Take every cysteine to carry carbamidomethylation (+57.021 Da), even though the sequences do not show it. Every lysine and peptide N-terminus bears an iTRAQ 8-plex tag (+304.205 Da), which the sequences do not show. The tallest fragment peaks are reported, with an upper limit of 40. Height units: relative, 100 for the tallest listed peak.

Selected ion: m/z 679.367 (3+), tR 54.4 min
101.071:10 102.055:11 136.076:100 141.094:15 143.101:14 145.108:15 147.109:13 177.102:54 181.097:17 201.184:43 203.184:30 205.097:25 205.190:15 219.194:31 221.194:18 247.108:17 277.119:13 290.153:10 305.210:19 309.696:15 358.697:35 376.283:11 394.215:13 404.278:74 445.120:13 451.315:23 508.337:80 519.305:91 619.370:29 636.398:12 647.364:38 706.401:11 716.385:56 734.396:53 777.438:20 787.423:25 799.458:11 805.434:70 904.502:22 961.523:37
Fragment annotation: 451.315 (y(1) +K) | 508.337 (y(2) +G) | 636.398 (y(3) +Q) | 799.458 (y(4) +Y) | 404.278 (b(1) +V) | 519.305 (b(2) +D) | 647.364 (b(3) +Q) | 734.396 (b(4) +S) | 805.434 (b(5) +A) | 904.502 (b(6) +V) | 961.523 (b(7) +G) | 716.385 (b(4)-H2O) | 787.423 (b(5)-H2O) | 376.283 (a(1)) | 619.370 (a(3)) | 706.401 (a(4)) | 777.438 (a(5)) | 177.102 (internal GF-CO) | 205.097 (internal GF) | 277.119 (internal FE) | 101.071 (Imm-Q) | 102.055 (Imm-E) | 136.076 (Imm-Y) | 305.210 (cleaved tag)
Top candidate: VDQSAVGFEYQGK
Estimated probability: 99%
Monoisotopic mass: 2035.0836 Da
Intensity explained: 74%
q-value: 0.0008
Observed mass: 2035.079 Da
Order not shown by the fragments: F8-E9

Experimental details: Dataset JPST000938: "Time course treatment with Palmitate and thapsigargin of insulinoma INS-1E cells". The sample originates from Rattus rattus. Experimental condition: material: INS-1E insulinoma cells; strain: INS-1E. The digest was prepared with trypsin. Instrument used: LTQ Orbitrap Velos. Fragmentation used: HCD.